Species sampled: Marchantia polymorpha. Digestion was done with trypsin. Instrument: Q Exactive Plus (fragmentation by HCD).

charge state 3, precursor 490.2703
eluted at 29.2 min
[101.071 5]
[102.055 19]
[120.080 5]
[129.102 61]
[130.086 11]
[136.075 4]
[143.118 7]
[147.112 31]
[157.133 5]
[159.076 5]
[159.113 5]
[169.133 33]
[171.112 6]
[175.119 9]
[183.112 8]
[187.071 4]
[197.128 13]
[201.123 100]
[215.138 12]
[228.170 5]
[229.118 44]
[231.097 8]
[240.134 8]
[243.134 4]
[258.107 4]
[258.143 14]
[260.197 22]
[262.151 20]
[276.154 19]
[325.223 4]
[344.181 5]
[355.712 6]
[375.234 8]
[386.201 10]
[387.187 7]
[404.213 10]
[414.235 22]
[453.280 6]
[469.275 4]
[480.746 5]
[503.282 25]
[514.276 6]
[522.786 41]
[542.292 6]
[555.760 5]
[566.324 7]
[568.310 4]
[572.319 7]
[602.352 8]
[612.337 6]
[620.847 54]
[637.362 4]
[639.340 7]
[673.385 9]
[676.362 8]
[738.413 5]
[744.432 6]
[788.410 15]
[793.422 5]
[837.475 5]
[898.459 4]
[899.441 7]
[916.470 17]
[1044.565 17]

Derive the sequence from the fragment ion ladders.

Precursor: m/z 490.2703; charge: 3+; neutral mass: 1467.789 Da.

y series, C-terminal end first, starting from the mass of water plus a proton (19.018):
y1 147.112: +128.094 = K
y2 276.154: +129.042 = E
y3 404.213: +128.059 = Q
y4 503.282: +99.069 = V
y5 602.352: +99.070 = V
y6 673.385: +71.033 = A
y7 788.410: +115.025 = D
y8 916.470: +128.060 = Q
y9 1044.565: +128.095 = K
From the last y ion to the intact peptide (MH+): 424.23 = a gap, left open

So far the sequence reads <gap 424.23>KQDAVVQEK, with masses in place of the unread parts.

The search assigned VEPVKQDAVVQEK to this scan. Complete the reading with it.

VEPV accounts for the 424.23 gap (calc. 424.232).
Calculated mass 1467.793 Da; observed 1467.789 Da.

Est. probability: 0.99
Fragment ions:
* 101.07 = immonium Q
* 102.06 = immonium E
* 129.10 = y1-H2O
* 130.09 = y1-NH3
* 143.12 = int AV-CO
* 147.11 = y1
* 159.08 = int DA-CO
* 169.13 = int PV-CO
* 171.11 = int AV
* 187.07 = int DA
* 197.13 = int PV
* 201.12 = a2
* 228.17 = int VK
* 229.12 = b2
* 258.11 = int QE
* 258.14 = y2-H2O
* 276.15 = y2
* 325.22 = int PVK
* 386.20 = y3-H2O
* 387.19 = y3-NH3
* 404.21 = y3
* 414.24 = y11(3+)
* 453.28 = int PVKQ
* 503.28 = y4
* 514.28 = y9-NH3(2+)
* 522.79 = y9(2+)
* 568.31 = int PVKQD
* 572.32 = y10(2+)
* 602.35 = y5
* 612.34 = y11-NH3(2+)
* 620.85 = y11(2+)
* 639.34 = int PVKQDA
* 673.39 = y6
* 676.36 = y12-H2O(2+)
* 788.41 = y7
* 898.46 = y8-H2O
* 899.44 = y8-NH3
* 916.47 = y8
* 1044.57 = y9